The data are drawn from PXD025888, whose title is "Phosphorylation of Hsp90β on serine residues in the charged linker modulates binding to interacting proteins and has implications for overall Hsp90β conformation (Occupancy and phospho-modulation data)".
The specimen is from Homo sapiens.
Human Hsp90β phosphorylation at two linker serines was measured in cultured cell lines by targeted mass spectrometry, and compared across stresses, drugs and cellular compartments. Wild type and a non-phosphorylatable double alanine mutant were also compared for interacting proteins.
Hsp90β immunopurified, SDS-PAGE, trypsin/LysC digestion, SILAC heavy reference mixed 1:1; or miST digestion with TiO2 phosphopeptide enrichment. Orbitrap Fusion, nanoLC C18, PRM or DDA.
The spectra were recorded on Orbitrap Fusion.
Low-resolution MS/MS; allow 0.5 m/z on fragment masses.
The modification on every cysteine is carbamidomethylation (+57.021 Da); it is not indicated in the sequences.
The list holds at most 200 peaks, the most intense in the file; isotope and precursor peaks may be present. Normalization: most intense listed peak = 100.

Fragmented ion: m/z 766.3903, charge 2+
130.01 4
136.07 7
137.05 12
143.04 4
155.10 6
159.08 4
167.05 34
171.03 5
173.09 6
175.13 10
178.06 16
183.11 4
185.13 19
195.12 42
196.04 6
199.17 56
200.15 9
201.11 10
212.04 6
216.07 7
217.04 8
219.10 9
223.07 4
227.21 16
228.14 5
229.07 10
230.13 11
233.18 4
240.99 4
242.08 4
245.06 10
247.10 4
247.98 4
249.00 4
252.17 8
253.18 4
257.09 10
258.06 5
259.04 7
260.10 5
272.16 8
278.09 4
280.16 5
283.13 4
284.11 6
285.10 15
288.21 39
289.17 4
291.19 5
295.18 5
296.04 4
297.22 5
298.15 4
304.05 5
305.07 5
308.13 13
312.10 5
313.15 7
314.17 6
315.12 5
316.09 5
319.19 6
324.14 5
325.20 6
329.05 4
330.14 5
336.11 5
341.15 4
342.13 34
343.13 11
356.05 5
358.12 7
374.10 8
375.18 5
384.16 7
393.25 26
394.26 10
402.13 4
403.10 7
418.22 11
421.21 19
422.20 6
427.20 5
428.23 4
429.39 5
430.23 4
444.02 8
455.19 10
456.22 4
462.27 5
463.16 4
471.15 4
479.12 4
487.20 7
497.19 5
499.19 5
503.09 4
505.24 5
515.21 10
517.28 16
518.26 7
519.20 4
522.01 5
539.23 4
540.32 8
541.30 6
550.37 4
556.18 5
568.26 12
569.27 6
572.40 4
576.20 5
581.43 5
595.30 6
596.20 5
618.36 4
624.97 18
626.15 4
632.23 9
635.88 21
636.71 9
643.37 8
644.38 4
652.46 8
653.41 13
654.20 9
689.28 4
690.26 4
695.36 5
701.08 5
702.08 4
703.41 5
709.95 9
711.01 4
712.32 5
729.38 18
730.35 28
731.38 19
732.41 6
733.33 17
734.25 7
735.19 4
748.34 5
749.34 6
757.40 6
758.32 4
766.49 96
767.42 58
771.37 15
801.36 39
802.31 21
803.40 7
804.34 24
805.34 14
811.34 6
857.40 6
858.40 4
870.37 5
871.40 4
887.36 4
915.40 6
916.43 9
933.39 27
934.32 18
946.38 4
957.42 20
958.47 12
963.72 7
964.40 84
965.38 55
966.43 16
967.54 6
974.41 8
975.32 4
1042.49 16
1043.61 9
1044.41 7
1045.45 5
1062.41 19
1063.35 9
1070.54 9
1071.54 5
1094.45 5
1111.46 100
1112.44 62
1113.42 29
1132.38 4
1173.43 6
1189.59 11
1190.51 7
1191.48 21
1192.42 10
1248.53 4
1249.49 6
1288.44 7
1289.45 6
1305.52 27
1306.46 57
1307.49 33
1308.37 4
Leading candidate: IIGHFYASQMAQR[+10.0083], probability 0.99
Mods: a heavy SILAC label on R13 | Molecular formula: C62[13C]6H104N16[15N]4O18S | Intensity explained: 31% | Bond coverage: 12 of 12 | Neutral mass: 1530.766 Da | Residues the ladder does not order: none
What each peak is: 136.07: Y immonium; 167.05: y1-H2O+; 185.13: y1+; 199.17: a2+; 227.21: b2+; 284.11: b3+; 313.15: y2+; 384.16: y3+; 393.25: a4+; 421.21: b4+; 422.20: b4+ isotope; 497.19: y4-H2O+; 515.21: y4+; 540.32: a5+; 568.26: b5+; 569.27: b5+ isotope; 624.97: y10++; 643.37: y5+; 644.38: y5+ isotope; 653.41: y11++; 709.95: y12++; 712.32: y6-H2O+; 730.35: y6+; 801.36: y7+; 946.38: y8-H2O+; 964.40: y8+; 965.38: y8+ isotope; 1094.45: y9-NH3+; 1111.46: y9+; 1112.44: y9+ isotope; 1248.53: y10+; 1305.52: y11+